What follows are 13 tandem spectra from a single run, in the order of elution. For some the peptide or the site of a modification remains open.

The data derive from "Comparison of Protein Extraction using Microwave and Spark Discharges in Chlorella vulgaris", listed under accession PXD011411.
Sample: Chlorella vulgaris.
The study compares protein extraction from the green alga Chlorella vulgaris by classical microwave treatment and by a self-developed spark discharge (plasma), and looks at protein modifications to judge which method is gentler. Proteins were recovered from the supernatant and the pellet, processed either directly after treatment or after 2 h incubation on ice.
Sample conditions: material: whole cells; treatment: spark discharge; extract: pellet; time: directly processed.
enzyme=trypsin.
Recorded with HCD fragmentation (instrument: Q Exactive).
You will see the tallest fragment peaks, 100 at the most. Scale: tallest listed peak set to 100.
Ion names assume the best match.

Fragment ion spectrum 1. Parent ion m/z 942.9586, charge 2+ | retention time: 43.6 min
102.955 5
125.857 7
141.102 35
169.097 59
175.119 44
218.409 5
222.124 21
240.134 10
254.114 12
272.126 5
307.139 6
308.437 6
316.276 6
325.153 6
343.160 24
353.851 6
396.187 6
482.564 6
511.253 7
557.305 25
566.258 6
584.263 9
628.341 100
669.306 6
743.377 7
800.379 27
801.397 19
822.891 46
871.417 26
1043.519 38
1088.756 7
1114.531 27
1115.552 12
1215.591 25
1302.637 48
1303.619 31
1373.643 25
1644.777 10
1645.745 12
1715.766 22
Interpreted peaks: 175.119 -> y1 | 557.305 -> y5 | 628.341 -> y6 | 743.377 -> y7 | 800.379 -> y8 | 871.417 -> y9 | 1043.519 -> y11 | 1114.531 -> y12 | 1215.591 -> y13 | 1302.637 -> y14 | 1373.643 -> y15 | 1644.777 -> y18 | 822.891 -> y18++ | 169.097 -> b2 | 240.134 -> b3 | 511.253 -> b6 | 222.124 -> b3-H2O | 141.102 -> a2 | 254.114 -> internal-PSS-H2O | 272.126 -> internal-PSS | 343.160 -> internal-APSS
Ranking: {"APAPSSASTATAAGDAPAVDR picked at isotope +1": "99%"}
Molecular formula: C77H126N24O31; Share of listed intensity explained: 77%; Protein's organism: Chlorella vulgaris; Neutral mass: 1883.903 Da (M+1 peak); Order taken from the database: A1-P2, P4-S6, T11-A12, P17-D20

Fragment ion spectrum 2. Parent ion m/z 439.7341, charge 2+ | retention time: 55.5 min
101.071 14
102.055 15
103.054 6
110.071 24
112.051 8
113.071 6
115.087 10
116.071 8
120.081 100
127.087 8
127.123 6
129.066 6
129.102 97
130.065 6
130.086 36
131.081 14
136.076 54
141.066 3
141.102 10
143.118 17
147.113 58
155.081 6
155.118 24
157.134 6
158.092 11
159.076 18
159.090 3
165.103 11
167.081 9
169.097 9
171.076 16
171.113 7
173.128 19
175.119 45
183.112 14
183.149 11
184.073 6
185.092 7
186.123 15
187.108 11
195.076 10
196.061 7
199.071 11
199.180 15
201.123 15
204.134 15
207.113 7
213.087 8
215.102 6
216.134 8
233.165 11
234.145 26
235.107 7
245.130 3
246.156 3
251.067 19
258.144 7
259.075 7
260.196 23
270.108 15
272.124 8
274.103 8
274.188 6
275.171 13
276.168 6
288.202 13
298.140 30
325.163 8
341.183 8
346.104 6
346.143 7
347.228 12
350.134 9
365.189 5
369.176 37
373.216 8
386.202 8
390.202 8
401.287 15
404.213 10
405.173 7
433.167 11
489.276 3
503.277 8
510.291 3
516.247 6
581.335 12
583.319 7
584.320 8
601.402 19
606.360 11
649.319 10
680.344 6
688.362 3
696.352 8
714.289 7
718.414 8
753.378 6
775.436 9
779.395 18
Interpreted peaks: 147.113 -> y1 | 234.145 -> y2 | 347.228 -> y3 | 510.291 -> y4 | 696.352 -> y6 | 753.378 -> y7 | 183.112 -> b2 | 298.140 -> b3 | 369.176 -> b4 | 129.102 -> y1-H2O | 130.086 -> y1-NH3 | 216.134 -> y2-H2O | 165.103 -> b2-H2O | 155.118 -> a2 | 341.183 -> a4 | 350.134 -> internal-DAY | 136.076 -> imm Y
Ranking: {"(+26.02)-VGDAYLSK": "85%"}
Precursor error: -1.0 ppm; Share of listed intensity explained: 32%; Protein's organism: Chlorella vulgaris; Neutral mass: 877.454 Da; Order taken from the database: none

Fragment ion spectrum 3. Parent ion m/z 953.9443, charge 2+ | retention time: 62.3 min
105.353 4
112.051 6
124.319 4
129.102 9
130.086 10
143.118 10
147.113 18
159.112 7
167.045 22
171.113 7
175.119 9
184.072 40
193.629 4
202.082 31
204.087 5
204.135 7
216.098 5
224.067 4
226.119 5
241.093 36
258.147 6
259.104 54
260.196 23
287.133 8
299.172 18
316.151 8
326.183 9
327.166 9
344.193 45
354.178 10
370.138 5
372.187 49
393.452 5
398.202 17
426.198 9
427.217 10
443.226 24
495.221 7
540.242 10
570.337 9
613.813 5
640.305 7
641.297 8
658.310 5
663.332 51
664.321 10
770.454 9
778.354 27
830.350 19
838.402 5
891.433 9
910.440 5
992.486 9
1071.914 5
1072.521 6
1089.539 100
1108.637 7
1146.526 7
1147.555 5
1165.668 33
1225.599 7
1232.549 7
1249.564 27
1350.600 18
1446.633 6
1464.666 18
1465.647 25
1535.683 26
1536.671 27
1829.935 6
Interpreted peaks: 147.113 -> y1 | 260.196 -> y2 | 663.332 -> y7 | 778.354 -> y8 | 891.433 -> y9 | 992.486 -> y10 | 1089.539 -> y11 | 1249.564 -> y12 | 1350.600 -> y13 | 1464.666 -> y14 | 1535.683 -> y15 | 202.082 -> b2 | 259.104 -> b3 | 372.187 -> b4 | 443.226 -> b5 | 658.310 -> b7 | 129.102 -> y1-H2O | 130.086 -> y1-NH3 | 1072.521 -> y11-NH3 | 1232.549 -> y12-NH3 | 1446.633 -> y14-H2O | 184.072 -> b2-H2O | 241.093 -> b3-H2O | 354.178 -> b4-H2O | 540.242 -> b6-NH3 | 640.305 -> b7-H2O | 641.297 -> b7-NH3 | 344.193 -> a4 | 143.118 -> internal-GI-CO | 171.113 -> internal-GI | 216.098 -> internal-NT | 287.133 -> internal-ANT | 299.172 -> internal-IAN | 316.151 -> internal-SDI | 427.217 -> internal-PTLD
Ranking: {"(+57.02)-GSGIANTC(+57.02)PTLDGGSSDIK": "55%"}
Neutral mass: 1905.874 Da

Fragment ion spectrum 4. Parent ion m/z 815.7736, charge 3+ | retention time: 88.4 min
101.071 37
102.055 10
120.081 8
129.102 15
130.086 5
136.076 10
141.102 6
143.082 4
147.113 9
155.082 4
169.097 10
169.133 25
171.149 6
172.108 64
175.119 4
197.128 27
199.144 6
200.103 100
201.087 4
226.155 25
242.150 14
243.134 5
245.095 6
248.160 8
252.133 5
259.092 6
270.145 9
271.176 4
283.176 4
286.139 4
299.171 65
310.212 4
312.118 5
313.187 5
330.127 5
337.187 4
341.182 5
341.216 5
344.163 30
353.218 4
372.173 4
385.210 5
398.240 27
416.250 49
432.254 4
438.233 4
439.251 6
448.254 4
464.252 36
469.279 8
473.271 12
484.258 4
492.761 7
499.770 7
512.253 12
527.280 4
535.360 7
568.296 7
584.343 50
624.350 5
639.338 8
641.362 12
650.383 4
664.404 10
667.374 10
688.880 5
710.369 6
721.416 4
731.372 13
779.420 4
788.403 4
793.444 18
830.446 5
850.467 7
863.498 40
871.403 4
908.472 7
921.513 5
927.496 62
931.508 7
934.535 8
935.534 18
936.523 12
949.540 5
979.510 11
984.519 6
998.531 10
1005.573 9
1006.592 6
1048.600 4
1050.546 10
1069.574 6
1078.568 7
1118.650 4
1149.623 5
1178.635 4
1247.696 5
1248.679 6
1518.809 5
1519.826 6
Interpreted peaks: no ion series assigned
Ranking: unassigned
Neutral mass: 2444.299 Da

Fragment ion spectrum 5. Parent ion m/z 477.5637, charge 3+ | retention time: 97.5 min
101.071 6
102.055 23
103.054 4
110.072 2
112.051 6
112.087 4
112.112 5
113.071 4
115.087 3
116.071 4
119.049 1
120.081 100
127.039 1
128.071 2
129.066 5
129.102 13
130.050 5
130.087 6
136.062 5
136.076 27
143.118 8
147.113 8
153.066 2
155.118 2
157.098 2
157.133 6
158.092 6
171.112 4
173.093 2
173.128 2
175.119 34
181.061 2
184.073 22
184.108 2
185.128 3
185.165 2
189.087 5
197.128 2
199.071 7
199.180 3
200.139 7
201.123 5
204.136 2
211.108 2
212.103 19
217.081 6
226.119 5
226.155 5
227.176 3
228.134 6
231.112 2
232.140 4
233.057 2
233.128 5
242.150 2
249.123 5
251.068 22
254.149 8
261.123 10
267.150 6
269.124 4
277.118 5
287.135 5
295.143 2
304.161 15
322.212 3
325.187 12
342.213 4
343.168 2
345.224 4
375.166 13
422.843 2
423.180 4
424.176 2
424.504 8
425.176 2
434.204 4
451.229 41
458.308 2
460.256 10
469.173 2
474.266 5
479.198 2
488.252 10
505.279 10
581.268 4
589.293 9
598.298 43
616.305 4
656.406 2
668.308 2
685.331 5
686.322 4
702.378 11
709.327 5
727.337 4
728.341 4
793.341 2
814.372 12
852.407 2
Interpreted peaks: 175.119 -> y1 | 304.161 -> y2 | 451.229 -> y3 | 226.119 -> y3++ | 598.298 -> y4 | 727.337 -> y5 | 814.372 -> y6 | 261.123 -> b2 | 375.166 -> b3 | 488.252 -> b4 | 616.305 -> b5 | 158.092 -> y1-NH3 | 287.135 -> y2-NH3 | 434.204 -> y3-NH3 | 581.268 -> y4-NH3 | 709.327 -> y5-H2O | 685.331 -> b6-H2O | 233.128 -> a2 | 460.256 -> a4 | 184.108 -> internal-PN-CO | 189.087 -> internal-SE-CO | 199.071 -> internal-SE-H2O | 200.139 -> internal-NL-CO | 212.103 -> internal-PN | 217.081 -> internal-SE | 228.134 -> internal-NL | 242.150 -> internal-LQ | 249.123 -> internal-EF-CO | 267.150 -> internal-FF-CO | 277.118 -> internal-EF | 295.143 -> internal-FF | 325.187 -> internal-PNL | 101.071 -> imm Q | 102.055 -> imm E | 112.087 -> imm R-NH3 | 120.081 -> imm F | 136.076 -> imm Y | 728.341 -> y5 isotope
Ranking: {"YPNLQSEFFER picked at isotope +1": "99%"}
Molecular formula: C66H92N16O20; Share of listed intensity explained: 64%; Protein's organism: Chlorella vulgaris; Neutral mass: 1429.669 Da (M+1 peak); Order taken from the database: Y1-P2

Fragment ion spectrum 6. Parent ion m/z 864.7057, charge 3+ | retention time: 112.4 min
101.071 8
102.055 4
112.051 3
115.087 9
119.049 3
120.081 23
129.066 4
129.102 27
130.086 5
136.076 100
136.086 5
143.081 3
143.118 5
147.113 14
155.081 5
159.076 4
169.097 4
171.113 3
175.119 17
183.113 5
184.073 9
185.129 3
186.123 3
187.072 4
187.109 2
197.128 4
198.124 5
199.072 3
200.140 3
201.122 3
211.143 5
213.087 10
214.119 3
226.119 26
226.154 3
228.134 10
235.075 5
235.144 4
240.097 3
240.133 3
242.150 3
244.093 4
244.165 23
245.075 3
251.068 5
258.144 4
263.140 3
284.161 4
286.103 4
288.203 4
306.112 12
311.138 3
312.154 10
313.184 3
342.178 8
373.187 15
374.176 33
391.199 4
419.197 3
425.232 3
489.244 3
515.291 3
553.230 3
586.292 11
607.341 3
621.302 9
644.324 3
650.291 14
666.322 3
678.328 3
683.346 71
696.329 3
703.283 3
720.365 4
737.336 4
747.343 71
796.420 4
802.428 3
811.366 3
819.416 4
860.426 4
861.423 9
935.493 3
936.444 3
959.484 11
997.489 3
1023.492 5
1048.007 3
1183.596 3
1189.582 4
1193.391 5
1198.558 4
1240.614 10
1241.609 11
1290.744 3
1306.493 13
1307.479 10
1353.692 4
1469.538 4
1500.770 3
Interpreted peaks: 175.119 -> y1 | 553.230 -> y5 | 650.291 -> y6 | 747.343 -> y7 | 374.176 -> y7++ | 860.426 -> y8 | 1023.492 -> y9 | 1193.391 -> b12 | 1306.493 -> b13 | 1469.538 -> b14 | 240.097 -> y4-NH3++ | 489.244 -> y5-CH4SO | 586.292 -> y6-CH4SO | 683.346 -> y7-CH4SO | 342.178 -> y7-CH4SO++ | 286.103 -> b3-H2O | 214.119 -> internal-AAA | 102.055 -> imm E | 136.076 -> imm Y | 861.423 -> y8 isotope
Ranking: {"STDSAAADEDDDLYVYLPPGSSM(+15.99)R picked at isotope +1": "80%", "STDSAAADEDDDLYVYLPP(+15.99)GSSMR picked at isotope +1": "5%"}
The site of the modification is ambiguous.
Protein's organism: Chlorella vulgaris; Neutral mass: 2591.095 Da (M+1 peak)

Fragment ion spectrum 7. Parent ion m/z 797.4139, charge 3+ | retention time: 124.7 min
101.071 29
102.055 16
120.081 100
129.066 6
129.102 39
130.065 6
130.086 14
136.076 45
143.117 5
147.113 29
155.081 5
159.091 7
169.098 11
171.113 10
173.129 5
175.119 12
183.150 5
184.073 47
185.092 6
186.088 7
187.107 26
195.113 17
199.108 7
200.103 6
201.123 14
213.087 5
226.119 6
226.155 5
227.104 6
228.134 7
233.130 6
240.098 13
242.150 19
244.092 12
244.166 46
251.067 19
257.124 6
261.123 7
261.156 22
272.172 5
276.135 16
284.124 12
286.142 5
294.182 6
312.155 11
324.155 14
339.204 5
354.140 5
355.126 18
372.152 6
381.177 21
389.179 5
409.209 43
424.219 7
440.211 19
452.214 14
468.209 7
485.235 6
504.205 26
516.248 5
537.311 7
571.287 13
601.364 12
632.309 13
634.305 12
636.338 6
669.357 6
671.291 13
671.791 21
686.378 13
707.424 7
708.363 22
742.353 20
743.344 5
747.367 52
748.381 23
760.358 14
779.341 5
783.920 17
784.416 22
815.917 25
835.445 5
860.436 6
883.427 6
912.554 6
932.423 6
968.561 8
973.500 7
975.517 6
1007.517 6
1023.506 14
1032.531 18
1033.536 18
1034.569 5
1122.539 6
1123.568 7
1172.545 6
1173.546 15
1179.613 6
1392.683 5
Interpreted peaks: 147.113 -> y1 | 244.166 -> y2 | 747.367 -> y6 | 1007.517 -> y8 | 1122.539 -> y9 | 708.363 -> y12++ | 242.150 -> b2 | 973.500 -> b9 | 129.102 -> y1-H2O | 130.086 -> y1-NH3 | 226.155 -> y2-H2O | 632.309 -> y5-H2O | 226.119 -> internal-GAP | 294.182 -> internal-PPV | 312.155 -> internal-PVD | 389.179 -> internal-PYQ | 409.209 -> internal-PPVD | 504.205 -> internal-PYQD | 669.357 -> internal-PPVDFL | 101.071 -> imm Q | 120.081 -> imm F | 136.076 -> imm Y
Ranking: {"LQLAQQYGAPPVDFLPYQDPK picked at isotope +2": "90%"}
Molecular formula: C112H166N26O32; Share of listed intensity explained: 38%; Protein's organism: Chlorella vulgaris; Neutral mass: 2389.220 Da (M+2 peak); Order taken from the database: L1-Q2, L3-A9, P10-V12, F14-L15, P16-D19

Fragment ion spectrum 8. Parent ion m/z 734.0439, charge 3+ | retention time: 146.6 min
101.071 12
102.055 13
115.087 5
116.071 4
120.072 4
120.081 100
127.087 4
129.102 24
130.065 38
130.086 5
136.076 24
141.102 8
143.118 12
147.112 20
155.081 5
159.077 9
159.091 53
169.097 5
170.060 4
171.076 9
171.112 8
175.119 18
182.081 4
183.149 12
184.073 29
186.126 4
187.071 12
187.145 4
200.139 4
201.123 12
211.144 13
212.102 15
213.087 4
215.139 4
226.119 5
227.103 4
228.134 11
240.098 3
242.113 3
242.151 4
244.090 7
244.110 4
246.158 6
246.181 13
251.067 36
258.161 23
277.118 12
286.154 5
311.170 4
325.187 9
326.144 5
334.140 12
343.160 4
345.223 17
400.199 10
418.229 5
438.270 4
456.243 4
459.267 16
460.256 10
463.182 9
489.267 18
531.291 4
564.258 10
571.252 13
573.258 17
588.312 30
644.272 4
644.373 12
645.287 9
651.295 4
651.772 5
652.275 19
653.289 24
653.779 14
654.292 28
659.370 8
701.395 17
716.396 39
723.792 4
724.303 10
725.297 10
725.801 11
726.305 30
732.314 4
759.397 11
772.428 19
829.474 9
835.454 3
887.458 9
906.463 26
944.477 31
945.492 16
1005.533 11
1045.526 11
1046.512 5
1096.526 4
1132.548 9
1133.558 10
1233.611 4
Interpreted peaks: 175.119 -> y1 | 246.158 -> y2 | 345.223 -> y3 | 459.267 -> y4 | 588.312 -> y5 | 701.395 -> y6 | 772.428 -> y7 | 887.458 -> y8 | 944.477 -> y9 | 1045.526 -> y10 | 1132.548 -> y11 | 1233.611 -> y12 | 286.154 -> b2 | 400.199 -> b3 | 258.161 -> a2 | 311.170 -> internal-VNP | 325.187 -> internal-NPL | 343.160 -> internal-ENV | 438.270 -> internal-NPLI | 456.243 -> internal-LENV | 102.055 -> imm E | 159.091 -> imm W | 1133.558 -> y11 isotope
Ranking: {"WVNPLIGWTSTGDALENVAR picked at isotope +1": "99%"}
Molecular formula: C99H151N27O30; Share of listed intensity explained: 26%; Protein's organism: Chlorella vulgaris; Neutral mass: 2199.110 Da (M+1 peak); Order taken from the database: W1-V2, P4-W8

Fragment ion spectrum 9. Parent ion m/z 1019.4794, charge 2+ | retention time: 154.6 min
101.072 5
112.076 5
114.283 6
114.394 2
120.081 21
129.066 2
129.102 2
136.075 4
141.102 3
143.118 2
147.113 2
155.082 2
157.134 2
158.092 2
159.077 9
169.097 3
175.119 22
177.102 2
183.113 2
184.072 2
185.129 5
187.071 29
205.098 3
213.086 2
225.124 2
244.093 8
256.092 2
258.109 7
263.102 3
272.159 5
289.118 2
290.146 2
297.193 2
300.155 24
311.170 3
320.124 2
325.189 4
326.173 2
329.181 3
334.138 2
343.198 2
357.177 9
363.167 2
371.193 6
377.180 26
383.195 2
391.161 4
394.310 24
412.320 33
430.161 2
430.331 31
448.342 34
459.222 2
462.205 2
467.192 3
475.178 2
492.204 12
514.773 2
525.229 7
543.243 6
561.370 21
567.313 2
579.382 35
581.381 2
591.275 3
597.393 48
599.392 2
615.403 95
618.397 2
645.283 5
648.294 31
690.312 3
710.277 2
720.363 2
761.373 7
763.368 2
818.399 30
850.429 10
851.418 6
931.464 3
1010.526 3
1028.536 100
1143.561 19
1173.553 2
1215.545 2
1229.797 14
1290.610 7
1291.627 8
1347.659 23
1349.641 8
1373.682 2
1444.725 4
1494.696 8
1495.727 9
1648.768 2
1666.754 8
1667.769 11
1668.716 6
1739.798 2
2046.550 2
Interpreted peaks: 175.119 -> y1 | 290.146 -> y2 | 377.180 -> y3 | 492.204 -> y4 | 591.275 -> y5 | 648.294 -> y6 | 761.373 -> y7 | 818.399 -> y8 | 1028.536 -> y10 | 514.773 -> y10++ | 1143.561 -> y11 | 1347.659 -> y13 | 1666.754 -> y16 | 187.071 -> b2 | 300.155 -> b3 | 371.193 -> b4 | 543.243 -> b6 | 690.312 -> b7 | 158.092 -> y1-NH3 | 475.178 -> y4-NH3 | 1010.526 -> y10-H2O | 1648.768 -> y16-H2O | 525.229 -> b6-H2O | 159.077 -> a2 | 272.159 -> a3 | 343.198 -> a4 | 101.072 -> internal-AG-CO | 129.066 -> internal-AG | 157.134 -> internal-LA-CO | 177.102 -> internal-FG-CO | 185.129 -> internal-LA | 205.098 -> internal-FG | 213.086 -> internal-DP | 244.093 -> internal-AGD | 263.102 -> internal-DF | 320.124 -> internal-GDF | 326.173 -> internal-DPL | 357.177 -> internal-LAGD | 383.195 -> internal-DPLG | 391.161 -> internal-AGDF | 467.192 -> internal-DFGF | 120.081 -> imm F | 1667.769 -> y16 isotope
Ranking: {"GELAGDFGFDPLGLGVDSDR picked at isotope +1": "99%"}
Molecular formula: C89H133N23O32; Share of listed intensity explained: 48%; Protein's organism: Chlorella vulgaris; Neutral mass: 2036.944 Da (M+1 peak); Order taken from the database: G1-E2, G5-D6, G8-F9, P11-L12

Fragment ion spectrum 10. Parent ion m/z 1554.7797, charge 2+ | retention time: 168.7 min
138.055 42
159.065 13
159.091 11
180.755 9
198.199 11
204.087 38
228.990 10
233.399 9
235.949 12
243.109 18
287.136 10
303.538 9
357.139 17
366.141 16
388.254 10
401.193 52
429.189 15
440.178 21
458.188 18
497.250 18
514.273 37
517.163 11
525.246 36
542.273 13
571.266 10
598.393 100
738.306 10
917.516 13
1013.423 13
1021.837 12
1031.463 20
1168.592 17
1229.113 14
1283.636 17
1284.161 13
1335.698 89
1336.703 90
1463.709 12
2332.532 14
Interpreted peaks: 388.254 -> y4 | 598.393 -> y6 | 917.516 -> y9 | 1335.698 -> y13 | 1283.636 -> y25++ | 243.109 -> b3 | 429.189 -> b4 | 542.273 -> b5 | 525.246 -> b5-NH3 | 401.193 -> a4 | 357.139 -> internal-PGSD | 458.188 -> internal-PGSDT | 159.091 -> imm W | 1336.703 -> y13 isotope
Ranking: {"AGNWLPGSDTPAYLESLPASYGFDPLGLAK picked at isotope +1": "60%"}
Neutral mass: 3107.545 Da (M+1 peak)

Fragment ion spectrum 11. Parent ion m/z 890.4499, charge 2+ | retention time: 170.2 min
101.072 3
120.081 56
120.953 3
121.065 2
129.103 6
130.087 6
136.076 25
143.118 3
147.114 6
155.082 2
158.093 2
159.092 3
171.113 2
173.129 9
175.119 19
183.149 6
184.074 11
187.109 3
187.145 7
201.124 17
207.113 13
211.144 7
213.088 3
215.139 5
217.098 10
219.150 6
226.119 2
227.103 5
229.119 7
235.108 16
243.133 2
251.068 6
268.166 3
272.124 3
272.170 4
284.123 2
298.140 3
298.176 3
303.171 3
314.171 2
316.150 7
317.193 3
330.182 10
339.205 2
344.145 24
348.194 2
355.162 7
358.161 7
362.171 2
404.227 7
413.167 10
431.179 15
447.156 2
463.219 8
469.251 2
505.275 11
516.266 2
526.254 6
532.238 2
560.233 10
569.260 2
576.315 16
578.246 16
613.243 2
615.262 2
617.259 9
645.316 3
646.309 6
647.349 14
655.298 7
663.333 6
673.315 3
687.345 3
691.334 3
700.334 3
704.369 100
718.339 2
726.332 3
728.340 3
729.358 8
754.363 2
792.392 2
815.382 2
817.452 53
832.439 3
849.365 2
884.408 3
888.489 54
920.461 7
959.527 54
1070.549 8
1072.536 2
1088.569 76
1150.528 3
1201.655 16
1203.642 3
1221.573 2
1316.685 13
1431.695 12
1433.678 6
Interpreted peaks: 175.119 -> y1 | 317.193 -> y3 | 404.227 -> y4 | 505.275 -> y5 | 576.315 -> y6 | 647.349 -> y7 | 704.369 -> y8 | 817.452 -> y9 | 888.489 -> y10 | 959.527 -> y11 | 1088.569 -> y12 | 1201.655 -> y13 | 1316.685 -> y14 | 1431.695 -> y15 | 235.108 -> b2 | 348.194 -> b3 | 463.219 -> b4 | 578.246 -> b5 | 691.334 -> b6 | 158.093 -> y1-NH3 | 687.345 -> y8-NH3 | 1070.549 -> y12-H2O | 217.098 -> b2-H2O | 330.182 -> b3-H2O | 560.233 -> b5-H2O | 673.315 -> b6-H2O | 207.113 -> a2 | 663.333 -> a6 | 143.118 -> internal-IG-CO | 171.113 -> internal-IG | 173.129 -> internal-SL-CO | 201.124 -> internal-SL | 215.139 -> internal-IE-CO | 229.119 -> internal-LD | 243.133 -> internal-IE | 272.124 -> internal-EAA | 298.140 -> internal-SLD-H2O | 314.171 -> internal-IEA | 316.150 -> internal-SLD | 344.145 -> internal-LDD | 358.161 -> internal-DIE | 431.179 -> internal-SLDD | 120.081 -> imm F
Ranking: {"FSLDDIEAAIGAATSAAR picked at isotope +1": "99%"}
Molecular formula: C76H123N21O28; Share of listed intensity explained: 74%; Protein's organism: Chlorella vulgaris; Neutral mass: 1778.885 Da (M+1 peak); Order taken from the database: F1-S2

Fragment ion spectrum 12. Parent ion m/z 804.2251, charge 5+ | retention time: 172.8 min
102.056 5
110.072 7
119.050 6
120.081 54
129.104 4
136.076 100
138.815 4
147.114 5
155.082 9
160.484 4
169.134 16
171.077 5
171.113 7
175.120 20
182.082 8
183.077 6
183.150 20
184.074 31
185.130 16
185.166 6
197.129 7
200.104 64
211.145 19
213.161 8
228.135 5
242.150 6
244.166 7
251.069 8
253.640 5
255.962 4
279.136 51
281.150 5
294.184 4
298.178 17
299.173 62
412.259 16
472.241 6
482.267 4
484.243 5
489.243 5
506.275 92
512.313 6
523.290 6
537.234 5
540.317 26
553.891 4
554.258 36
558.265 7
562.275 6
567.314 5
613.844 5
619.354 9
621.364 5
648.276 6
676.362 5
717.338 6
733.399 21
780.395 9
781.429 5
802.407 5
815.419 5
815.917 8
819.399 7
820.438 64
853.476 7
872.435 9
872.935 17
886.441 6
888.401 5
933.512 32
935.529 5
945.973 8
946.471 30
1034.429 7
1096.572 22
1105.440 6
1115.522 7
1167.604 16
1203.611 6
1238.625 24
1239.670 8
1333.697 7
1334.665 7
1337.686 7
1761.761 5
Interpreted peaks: 175.120 -> y1 | 506.275 -> y4 | 253.640 -> y4++ | 619.354 -> y5 | 733.399 -> y6 | 820.438 -> y7 | 933.512 -> y8 | 1096.572 -> y9 | 1167.604 -> y10 | 200.104 -> b2 | 299.173 -> b3 | 412.259 -> b4 | 540.317 -> b5 | 1337.686 -> b12 | 489.243 -> y4-NH3 | 802.407 -> y7-H2O | 183.077 -> b2-NH3 | 523.290 -> b5-NH3 | 169.134 -> internal-PV-CO | 171.113 -> internal-IG | 183.150 -> internal-PI-CO | 185.166 -> internal-VI-CO | 197.129 -> internal-PV | 211.145 -> internal-PI | 213.161 -> internal-VI | 228.135 -> internal-QV | 242.150 -> internal-IQ | 298.178 -> internal-TPV | 472.241 -> internal-PVTSS | 554.258 -> internal-PINND | 562.275 -> internal-PFIGM(+15.99) | 102.056 -> imm E | 120.081 -> imm F | 136.076 -> imm Y
Ranking: {"AQVIQPINNDPFIGM(+15.99)LETPVTSSPLVAAYLSNLPAYR picked at isotope +1": "85%"}
Molecular formula: C182H287N45O55S; Share of listed intensity explained: 64%; Protein's organism: Chlorella vulgaris; Neutral mass: 4016.089 Da (M+1 peak); Order taken from the database: A1-Q2, P6-F12, I13-A27, P34-Y36

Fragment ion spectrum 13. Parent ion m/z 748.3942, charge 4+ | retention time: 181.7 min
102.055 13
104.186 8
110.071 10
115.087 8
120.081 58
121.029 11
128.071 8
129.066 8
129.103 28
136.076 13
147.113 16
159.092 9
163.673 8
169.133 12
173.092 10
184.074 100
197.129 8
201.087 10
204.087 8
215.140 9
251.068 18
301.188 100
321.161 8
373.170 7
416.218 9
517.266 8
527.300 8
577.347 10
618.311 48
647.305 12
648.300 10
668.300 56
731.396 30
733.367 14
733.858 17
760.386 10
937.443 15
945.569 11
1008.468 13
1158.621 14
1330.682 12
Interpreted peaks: 147.113 -> y1 | 301.188 -> y3 | 416.218 -> y4 | 517.266 -> y5 | 618.311 -> y6 | 731.396 -> y7 | 1158.621 -> y11 | 1330.682 -> y13 | 647.305 -> b6 | 760.386 -> b7 | 129.103 -> y1-H2O | 215.140 -> a2 | 373.170 -> internal-TAAE | 102.055 -> imm E
Ranking: {"IESM(+15.99)GLLSTAENLGLLTAAENLLTTDPGK picked at isotope +2": "90%"}
Molecular formula: C128H218N32O47S; Share of listed intensity explained: 40%; Protein's organism: Chlorella vulgaris; Neutral mass: 2989.548 Da (M+2 peak); Order taken from the database: I1-L6, S8-L16, T17-A18, A19-L22, P27-G28